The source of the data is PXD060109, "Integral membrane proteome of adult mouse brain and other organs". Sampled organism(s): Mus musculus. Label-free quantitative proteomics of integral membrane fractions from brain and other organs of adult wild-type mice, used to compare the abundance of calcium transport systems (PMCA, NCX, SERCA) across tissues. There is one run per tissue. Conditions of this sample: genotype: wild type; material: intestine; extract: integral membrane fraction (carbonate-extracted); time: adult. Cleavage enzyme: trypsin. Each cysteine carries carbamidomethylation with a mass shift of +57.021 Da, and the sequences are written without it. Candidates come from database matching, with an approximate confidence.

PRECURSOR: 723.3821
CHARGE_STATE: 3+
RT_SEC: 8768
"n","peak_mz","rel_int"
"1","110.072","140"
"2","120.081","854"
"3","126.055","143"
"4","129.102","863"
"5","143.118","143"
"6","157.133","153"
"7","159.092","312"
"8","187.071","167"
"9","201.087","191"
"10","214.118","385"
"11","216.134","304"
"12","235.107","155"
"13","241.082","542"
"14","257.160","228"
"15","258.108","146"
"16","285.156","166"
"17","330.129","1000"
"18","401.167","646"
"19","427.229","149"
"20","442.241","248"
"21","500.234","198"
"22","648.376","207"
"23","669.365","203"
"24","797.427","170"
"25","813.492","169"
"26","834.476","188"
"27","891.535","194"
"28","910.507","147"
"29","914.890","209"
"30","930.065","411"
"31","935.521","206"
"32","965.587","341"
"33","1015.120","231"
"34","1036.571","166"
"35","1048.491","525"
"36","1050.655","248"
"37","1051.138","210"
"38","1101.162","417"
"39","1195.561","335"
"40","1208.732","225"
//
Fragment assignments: [(129.102, "y1-H2O+"), (159.092, "imm W"), (201.087, "b2+"), (648.376, "y6+"), (834.476, "y8+"), (935.521, "y9+"), (1036.571, "y10+")]
Likeliest peptide: EALAYVAEVWTTSVSGMLLK (0.90)
Modifications: none; Molecular formula: C99H158N22O30S; Calculated monoisotopic mass: 2167.1235 Da; Matched intensity: 18%; Cleavages seen: 5 of 19; Protein's organism: Mus musculus; Precursor neutral mass: 2167.124 Da